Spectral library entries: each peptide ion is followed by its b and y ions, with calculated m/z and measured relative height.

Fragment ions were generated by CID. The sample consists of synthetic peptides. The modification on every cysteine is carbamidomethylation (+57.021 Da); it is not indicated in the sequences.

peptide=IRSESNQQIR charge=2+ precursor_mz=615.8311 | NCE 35
[175.119,120] (y1),
[270.192,120] (b2),
[288.203,120] (y2),
[329.685,30] (y5^2),
[357.224,70] (b3),
[408.204,50] (b7^2),
[416.262,80] (y3),
[437.723,60] (y7^2),
[472.233,80] (b8^2),
[486.267,539] (b4),
[528.775,110] (b9^2),
[544.320,70] (y4),
[559.289,190] (y9^2),
[573.299,120] (b5),
[658.363,170] (y5),
[687.342,160] (b6),
[745.395,999] (y6),
[815.401,260] (b7),
[874.438,160] (y7),
[943.459,390] (b8),
[961.470,979] (y8),
[1056.543,340] (b9),
[1117.571,20] (y9)

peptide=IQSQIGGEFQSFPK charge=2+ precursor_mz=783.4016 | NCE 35
[242.150,60] (b2),
[244.166,60] (y2),
[329.182,60] (b3),
[391.234,40] (y3),
[457.241,90] (b4),
[478.266,70] (y4),
[498.743,10] (y9^2),
[555.285,10] (y10^2),
[570.325,210] (b5),
[606.325,60] (y5),
[619.314,30] (y11^2),
[627.346,60] (b6),
[662.830,190] (y12^2),
[684.367,20] (b7),
[726.859,70] (y13^2),
[753.393,130] (y6),
[813.410,50] (b8),
[882.436,50] (y7),
[939.457,210] (y8),
[960.479,40] (b9),
[996.479,999] (y9),
[1088.537,70] (b10),
[1109.563,280] (y10),
[1175.569,40] (b11),
[1237.621,80] (y11),
[1322.638,200] (b12),
[1324.653,460] (y12)

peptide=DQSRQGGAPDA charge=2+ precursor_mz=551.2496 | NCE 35
[244.093,50] (b2),
[302.135,589] (y3),
[373.172,50] (y4),
[430.193,20] (y5),
[449.212,60] (b9^2),
[487.215,100] (y6),
[493.736,30] (y10^2),
[506.726,190] (b10^2),
[615.273,80] (y7),
[672.306,40] (b6),
[729.327,70] (b7),
[771.374,40] (y8),
[800.365,999] (b8),
[858.406,140] (y9)

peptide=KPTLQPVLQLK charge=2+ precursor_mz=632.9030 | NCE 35
[226.155,235] (b2),
[260.197,103] (y2),
[327.203,29] (b3),
[388.255,59] (y3),
[439.279,29] (b8^2),
[440.287,220] (b4),
[501.340,118] (y4),
[503.308,59] (b9^2),
[520.329,15] (y9^2),
[559.850,73] (b10^2),
[568.345,925] (b5),
[600.408,44] (y5),
[697.461,999] (y6),
[764.466,132] (b7),
[825.519,162] (y7),
[877.551,191] (b8),
[938.603,309] (y8),
[1005.609,279] (b9),
[1039.651,441] (y9),
[1118.693,264] (b10),
[1136.704,397] (y10)

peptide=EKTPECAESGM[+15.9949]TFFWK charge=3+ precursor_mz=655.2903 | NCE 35
[240.634,259] (y3^2),
[258.145,37] (b2),
[333.192,370] (y2),
[359.193,111] (b3),
[364.692,111] (y5^2),
[408.681,111] (b7^2),
[438.210,148] (y6^2),
[466.720,185] (y7^2),
[473.203,222] (b8^2),
[480.261,592] (y3),
[510.236,777] (y8^2),
[516.719,222] (b9^2),
[545.229,148] (b10^2),
[574.758,259] (y9^2),
[585.288,148] (b5),
[610.276,666] (y10^2),
[618.747,481] (b11^2),
[627.329,703] (y4),
[669.271,111] (b12^2),
[690.292,444] (y11^2),
[728.377,777] (y5),
[742.805,259] (b13^2),
[745.319,148] (b6),
[754.813,111] (y12^2),
[803.339,999] (y13^2),
[816.356,555] (b7),
[853.863,777] (y14^2),
[875.412,370] (y6),
[909.379,629] (b15^2),
[917.911,148] (y15^2),
[932.433,666] (y7),
[945.398,259] (b8),
[1019.466,999] (y8),
[1032.430,74] (b9),
[1089.452,37] (b10),
[1148.508,222] (y9),
[1219.545,74] (y10)

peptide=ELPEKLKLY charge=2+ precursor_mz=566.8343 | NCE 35
[182.081,49] (y1),
[243.134,49] (b2),
[295.165,122] (y2),
[355.708,122] (b6^2),
[423.260,24] (y3),
[445.771,999] (y7^2),
[476.297,317] (b8^2),
[502.313,122] (y8^2),
[536.344,49] (y4),
[664.439,24] (y5),
[710.408,24] (b6),
[793.482,24] (y6),
[838.503,49] (b7),
[890.535,219] (y7),
[951.587,24] (b8)